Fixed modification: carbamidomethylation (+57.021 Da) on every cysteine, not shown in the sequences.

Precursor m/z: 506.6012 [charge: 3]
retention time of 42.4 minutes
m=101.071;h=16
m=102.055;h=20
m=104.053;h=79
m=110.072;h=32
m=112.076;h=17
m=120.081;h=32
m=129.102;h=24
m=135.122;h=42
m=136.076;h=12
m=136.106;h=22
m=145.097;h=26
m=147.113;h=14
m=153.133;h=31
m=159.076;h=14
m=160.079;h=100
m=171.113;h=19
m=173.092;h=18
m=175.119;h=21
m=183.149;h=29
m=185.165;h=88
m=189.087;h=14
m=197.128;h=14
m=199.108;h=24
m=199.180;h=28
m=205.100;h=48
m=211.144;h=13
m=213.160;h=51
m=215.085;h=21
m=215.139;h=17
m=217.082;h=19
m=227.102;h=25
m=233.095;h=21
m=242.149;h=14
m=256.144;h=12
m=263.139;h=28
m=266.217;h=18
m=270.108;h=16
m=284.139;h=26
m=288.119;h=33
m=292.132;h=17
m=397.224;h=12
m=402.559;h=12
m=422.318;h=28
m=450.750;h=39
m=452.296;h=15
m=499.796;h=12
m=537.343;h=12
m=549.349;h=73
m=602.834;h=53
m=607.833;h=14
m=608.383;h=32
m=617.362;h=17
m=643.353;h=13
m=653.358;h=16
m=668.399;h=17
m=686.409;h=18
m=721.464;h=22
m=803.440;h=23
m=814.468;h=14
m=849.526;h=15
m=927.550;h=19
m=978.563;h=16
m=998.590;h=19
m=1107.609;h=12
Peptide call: MTASEALQHPWLK(+6.02) 99%
Modified residues: a heavy SILAC label on K13 | Elemental formula: C62[13C]6H106N18O19S | Monoisotopic mass: 1516.7804 Da | Error: +0.9 ppm | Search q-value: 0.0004 | Protein's organism: Mus musculus | Measured neutral mass: 1516.782 Da | Residues the ladder does not order: M1-T2, S4-E5
Marked peaks: {"y1": 153.133, "y2": 266.217, "y3": 452.296, "y4": 549.349, "y5": 686.409, "y6": 814.468, "y7": 927.550, "y8": 998.590, "y8++": 499.796, "y10++": 607.833, "y11++": 643.353, "b2": 233.095, "y1-H2O": 135.122, "y1-NH3": 136.106, "b2-H2O": 215.085, "a2": 205.100, "internal ASE-H2O": 270.108, "internal ASE": 288.119, "internal PWL": 397.224, "Imm-Q": 101.071, "Imm-E": 102.055, "Imm-M": 104.053, "Imm-H": 110.072}

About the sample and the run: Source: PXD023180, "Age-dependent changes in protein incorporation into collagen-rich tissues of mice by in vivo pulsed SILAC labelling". Organism(s): Mus musculus. Bone/cartilage: DTT/IAA, 4 M GuHCl, trypsin; plasma and cryomilled skin: urea/SDS extraction, methanol/chloroform precipitation, trypsin; C18 SPE. Nano-LC (50 cm EASY-Spray, 60 min gradient) on Orbitrap Fusion Lumos or Q Exactive HF. Conditions of this sample: treatment: pulsed SILAC heavy lysine diet. Enzyme: trypsin. These are HCD spectra.